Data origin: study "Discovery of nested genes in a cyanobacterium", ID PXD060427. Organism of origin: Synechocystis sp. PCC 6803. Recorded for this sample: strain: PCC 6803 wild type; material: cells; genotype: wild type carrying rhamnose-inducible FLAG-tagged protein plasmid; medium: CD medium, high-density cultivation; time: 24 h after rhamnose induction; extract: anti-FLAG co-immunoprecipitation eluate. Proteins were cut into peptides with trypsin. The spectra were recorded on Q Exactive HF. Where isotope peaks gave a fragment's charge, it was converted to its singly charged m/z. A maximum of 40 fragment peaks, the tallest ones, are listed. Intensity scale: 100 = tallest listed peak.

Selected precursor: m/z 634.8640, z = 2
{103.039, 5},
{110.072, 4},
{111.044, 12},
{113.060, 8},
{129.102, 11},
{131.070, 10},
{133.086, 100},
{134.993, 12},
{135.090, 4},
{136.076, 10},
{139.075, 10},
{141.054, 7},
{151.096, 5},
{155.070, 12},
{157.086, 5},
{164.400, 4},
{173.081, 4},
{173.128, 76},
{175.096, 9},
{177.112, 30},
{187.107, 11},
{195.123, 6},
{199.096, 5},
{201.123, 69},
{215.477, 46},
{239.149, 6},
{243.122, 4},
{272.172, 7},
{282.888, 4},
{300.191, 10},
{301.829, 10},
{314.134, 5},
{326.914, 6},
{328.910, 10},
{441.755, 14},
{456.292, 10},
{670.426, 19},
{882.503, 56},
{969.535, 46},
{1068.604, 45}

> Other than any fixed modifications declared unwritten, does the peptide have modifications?
No.

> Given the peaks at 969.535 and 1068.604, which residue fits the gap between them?
Spacing 99.069 -> valine (V), residue mass 99.068.

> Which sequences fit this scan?
TVVSPDTIALPR
Chance of being right: 99%
Also possible: -

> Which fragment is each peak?
a(2)+ 173.13
int. VS 187.11
b(2)+ 201.12
y(2)+ 272.17
b(3)+ 300.19
int. PDT 314.13
y(8)++ 441.76
y(4)+ 456.29
y(6)+ 670.43
y(8)+ 882.50
y(9)+ 969.54
y(10)+ 1068.60

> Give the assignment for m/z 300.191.
The peak at m/z 300.191 is assigned to b(3)+, which represents the first 3 residues (TVV), charge 1+.